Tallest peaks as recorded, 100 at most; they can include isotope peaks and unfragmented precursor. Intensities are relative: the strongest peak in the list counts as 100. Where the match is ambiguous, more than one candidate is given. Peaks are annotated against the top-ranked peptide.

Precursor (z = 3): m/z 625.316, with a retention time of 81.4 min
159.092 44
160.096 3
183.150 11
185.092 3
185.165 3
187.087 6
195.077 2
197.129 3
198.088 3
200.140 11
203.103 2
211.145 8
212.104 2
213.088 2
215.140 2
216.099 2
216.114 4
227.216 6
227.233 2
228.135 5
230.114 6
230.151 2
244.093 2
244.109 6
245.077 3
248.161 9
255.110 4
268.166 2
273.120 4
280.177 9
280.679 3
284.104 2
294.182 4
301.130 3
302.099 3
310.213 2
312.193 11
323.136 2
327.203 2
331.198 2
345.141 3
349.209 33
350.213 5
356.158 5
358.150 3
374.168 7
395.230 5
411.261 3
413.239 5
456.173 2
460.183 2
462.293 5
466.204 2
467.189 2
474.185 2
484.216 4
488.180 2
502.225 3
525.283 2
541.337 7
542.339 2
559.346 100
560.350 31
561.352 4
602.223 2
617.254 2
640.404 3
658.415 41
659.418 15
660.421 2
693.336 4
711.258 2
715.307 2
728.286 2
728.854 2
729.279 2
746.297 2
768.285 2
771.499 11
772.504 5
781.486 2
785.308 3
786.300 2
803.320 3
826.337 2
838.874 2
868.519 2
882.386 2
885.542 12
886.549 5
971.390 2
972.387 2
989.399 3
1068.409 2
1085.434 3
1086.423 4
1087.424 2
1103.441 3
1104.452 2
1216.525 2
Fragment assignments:
248.161 → y2
349.209 → y3
462.293 → y4
559.346 → y5
280.177 → y5^2
658.415 → y6
771.499 → y7
885.542 → y8
273.120 → b3
374.168 → b4
502.225 → b5
617.254 → b6
746.297 → b7
803.320 → b8
989.399 → b9
1103.441 → b10
1216.525 → b11
230.151 → y2-H2O
331.198 → y3-H2O
541.337 → y5-H2O
640.404 → y6-H2O
868.519 → y8-NH3
255.110 → b3-H2O
356.158 → b4-H2O
484.216 → b5-H2O
728.286 → b7-H2O
785.308 → b8-H2O
971.390 → b9-H2O
1085.434 → b10-H2O
1086.423 → b10-NH3
183.150 → int. PI-CO
185.092 → int. TT-H2O
197.129 → int. VP
198.088 → int. SQ-H2O
200.140 → int. NI-CO
203.103 → int. TT
211.145 → int. PI
212.104 → int. QT-H2O
215.140 → int. IT
216.099 → int. SQ
216.114 → int. GW-CO
228.135 → int. NI
230.114 → int. QT
244.093 → int. QD
244.109 → int. GW
245.077 → int. DE
294.182 → int. PIT-H2O
301.130 → int. WN
302.099 → int. DEG
310.213 → int. IVP
312.193 → int. PIT
327.203 → int. NIV
345.141 → int. TQD
358.150 → int. GWN
411.261 → int. VPIT
413.239 → int. PITT
474.185 → int. TQDE
488.180 → int. DEGW
159.092 → immonium W
160.096 → immonium W 13C
280.679 → y5^2 13C
350.213 → y3 13C
542.339 → y5-H2O 13C
560.350 → y5 13C
561.352 → y5 13C2
659.418 → y6 13C
660.421 → y6 13C2
772.504 → y7 13C
886.549 → y8 13C
972.387 → b9-H2O 13C
1087.424 → b10-NH3 13C
1104.452 → b10 13C
Suggested sequence: GSQTQDEGWNIVPITTK - 0.99
Modified residues: none
Elemental formula: C81H128N22O29
Monoisotopic mass: 1872.9218 Da
Intensity explained: 89%
Bonds covered: 13 of 16
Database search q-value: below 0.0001
From protein: Eukaryotic translation initiation factor 4 gamma 1a isoform X1 (eif4g1a, A0A8M3B020)
Position in protein: 1070-1086
Protein's organism: Danio rerio
Measured neutral mass: 1872.926 Da
Order taken from the database: G1-Q3, T16-K17

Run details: organism=Danio rerio. The peptides result from digestion with trypsin. These are HCD spectra.